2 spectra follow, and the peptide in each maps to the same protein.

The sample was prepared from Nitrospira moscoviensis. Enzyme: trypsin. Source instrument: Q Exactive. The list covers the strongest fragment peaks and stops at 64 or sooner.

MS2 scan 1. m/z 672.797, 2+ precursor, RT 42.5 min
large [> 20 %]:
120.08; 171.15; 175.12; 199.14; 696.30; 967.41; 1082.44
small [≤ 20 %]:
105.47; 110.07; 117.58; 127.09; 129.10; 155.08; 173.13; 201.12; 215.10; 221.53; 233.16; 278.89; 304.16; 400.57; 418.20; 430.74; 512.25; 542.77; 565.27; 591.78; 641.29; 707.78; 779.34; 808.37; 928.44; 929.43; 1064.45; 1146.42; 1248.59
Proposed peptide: VVDSTM(ox)MFNER
Assignment confidence: fairly confident, 95%
Fragment ions: 120.08 imm F, 171.15 a2, 175.12 y1, 199.14 b2, 215.10 internal VD, 304.16 y2, 418.20 y3, 565.27 y4, 696.30 y5, 779.34 y6-CH4SO

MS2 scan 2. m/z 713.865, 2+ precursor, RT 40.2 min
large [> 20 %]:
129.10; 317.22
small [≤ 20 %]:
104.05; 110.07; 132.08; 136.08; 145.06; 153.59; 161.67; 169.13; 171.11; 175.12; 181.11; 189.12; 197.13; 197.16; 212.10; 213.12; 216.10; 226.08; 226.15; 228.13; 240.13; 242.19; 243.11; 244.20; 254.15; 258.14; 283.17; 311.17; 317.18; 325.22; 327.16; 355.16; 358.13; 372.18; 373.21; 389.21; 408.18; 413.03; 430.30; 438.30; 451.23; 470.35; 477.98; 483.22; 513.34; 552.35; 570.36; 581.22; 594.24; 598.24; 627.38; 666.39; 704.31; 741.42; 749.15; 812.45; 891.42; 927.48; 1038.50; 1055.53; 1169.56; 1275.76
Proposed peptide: SGLNQDANGGPVKLG
Assignment confidence: confident, 99%
Fragment ions: 145.06 b2, 171.11 y2-H2O, 189.12 y2, 212.10 internal GGP, 240.13 b3-H2O, 243.11 internal ANG, 254.15 internal GPV, 258.14 b3, 311.17 internal GGPV, 317.22 y3, 325.22 internal PVK, 355.16 b4-NH3, 358.13 internal NQD, 372.18 b4, 438.30 internal PVKL, 483.22 b5-NH3, 513.34 y5, 570.36 y6, 598.24 b6-NH3, 627.38 y7, 741.42 y8, 812.45 y9, 927.48 y10, 1038.50 y11-NH3, 1055.53 y11, 1169.56 y12

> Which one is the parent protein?
Uncharacterized protein (NITMOv2_2235, A0A0K2GCG4).

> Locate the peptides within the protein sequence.
VVDSTMMFNER (53-63), SGLNQDANGGPVKLG (127-141).

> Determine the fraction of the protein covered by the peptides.
The sequence coverage is 26 of 141 residues, equal to 18%.